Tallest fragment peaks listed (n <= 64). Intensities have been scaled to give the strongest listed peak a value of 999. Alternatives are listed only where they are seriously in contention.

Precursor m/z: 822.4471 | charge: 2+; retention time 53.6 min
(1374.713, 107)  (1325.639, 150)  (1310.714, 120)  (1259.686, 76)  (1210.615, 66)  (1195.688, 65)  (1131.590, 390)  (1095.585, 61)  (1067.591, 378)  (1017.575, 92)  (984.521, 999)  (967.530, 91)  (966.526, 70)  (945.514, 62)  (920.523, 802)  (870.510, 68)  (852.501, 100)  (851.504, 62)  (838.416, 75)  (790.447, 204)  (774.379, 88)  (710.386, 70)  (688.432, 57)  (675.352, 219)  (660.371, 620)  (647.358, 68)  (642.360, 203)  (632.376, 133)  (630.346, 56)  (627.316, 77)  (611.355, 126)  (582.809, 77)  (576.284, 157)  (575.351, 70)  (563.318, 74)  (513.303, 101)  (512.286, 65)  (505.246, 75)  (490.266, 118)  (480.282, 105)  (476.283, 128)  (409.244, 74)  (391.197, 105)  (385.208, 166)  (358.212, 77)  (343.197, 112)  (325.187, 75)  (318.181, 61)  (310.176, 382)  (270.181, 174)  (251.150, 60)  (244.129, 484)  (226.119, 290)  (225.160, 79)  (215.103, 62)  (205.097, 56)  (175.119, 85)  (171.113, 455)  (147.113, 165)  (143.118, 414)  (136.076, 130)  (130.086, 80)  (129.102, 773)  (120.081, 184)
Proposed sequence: GLVDKFPLFM[+15.9949]AVYK - very high
Molecular formula: C80H122N16O19S | Monoisotopic mass: 1642.8793 Da | Backbone bonds with an ion: 11 of 13 | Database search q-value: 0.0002 | Source protein: Glycerol-3-phosphate dehydrogenase [NAD(+)], cytoplasmic (GPD1, P21695) | Order not shown by the fragments: G1-L2, P7-L8
Peak assignments:
147.11 → y1
310.18 → y2
409.24 → y3
480.28 → y4
627.32 → y5
774.38 → y6
984.52 → y8
1131.59 → y9
1259.69 → y10
630.35 → y10++
1374.71 → y11
171.11 → b2
270.18 → b3
385.21 → b4
513.30 → b5
660.37 → b6
870.51 → b8
1017.58 → b9
582.81 → b10++
129.10 → y1-H2O
130.09 → y1-NH3
563.32 → y5-CH4SO
710.39 → y6-CH4SO
920.52 → y8-CH4SO
1067.59 → y9-CH4SO
1195.69 → y10-CH4SO
1310.71 → y11-CH4SO
642.36 → b6-H2O
852.50 → b8-H2O
143.12 → a2
632.38 → a6
790.45 → p-CH4SO++
215.10 → int VD
244.13 → int DK
343.20 → int VDK
358.21 → int FPL
391.20 → int DKF
490.27 → int VDKF
505.25 → int PLFM[+15.9949]
576.28 → int PLFM[+15.9949]A
675.35 → int PLFM[+15.9949]AV
120.08 → immonium F
136.08 → immonium Y

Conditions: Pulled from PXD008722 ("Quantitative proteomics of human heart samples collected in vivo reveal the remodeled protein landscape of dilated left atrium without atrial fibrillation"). The sample material stems from Homo sapiens. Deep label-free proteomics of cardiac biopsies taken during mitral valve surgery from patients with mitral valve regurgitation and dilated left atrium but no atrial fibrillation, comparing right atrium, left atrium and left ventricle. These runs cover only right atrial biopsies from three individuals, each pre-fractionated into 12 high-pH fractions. Digestion protease: trypsin. The peptide ions were fragmented by HCD; the mass spectrometer was Q Exactive.